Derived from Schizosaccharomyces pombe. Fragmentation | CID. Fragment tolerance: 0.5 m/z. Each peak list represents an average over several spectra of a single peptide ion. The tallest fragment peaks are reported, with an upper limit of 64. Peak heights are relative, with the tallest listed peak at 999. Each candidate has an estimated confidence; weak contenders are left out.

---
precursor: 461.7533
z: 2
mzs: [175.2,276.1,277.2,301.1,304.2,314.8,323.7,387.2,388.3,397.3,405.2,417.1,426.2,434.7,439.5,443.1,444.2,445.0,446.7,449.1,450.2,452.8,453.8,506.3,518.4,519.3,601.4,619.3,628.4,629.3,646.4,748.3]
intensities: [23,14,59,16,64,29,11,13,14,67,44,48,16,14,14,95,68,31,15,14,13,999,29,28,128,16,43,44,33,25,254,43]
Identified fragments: {"y1 +R": 175.2, "y2 +E": 304.2, "y4 +TI": 518.4, "y5 +Q": 646.4, "b2 +YI": 277.2, "b3 +Q": 405.2, "b4 +T": 506.3, "b5 +I": 619.3, "b6 +E": 748.3, "y5-H2O": 628.4, "y5-H2O^2+": 314.8, "b5-H2O": 601.4, "parent-H2O^2+": 452.8, "y4 isotope": 519.3}
Likeliest peptide: YIQTIER, 0.45 or YLQTLER, 0.45
The sequence fits with Ile and with Leu.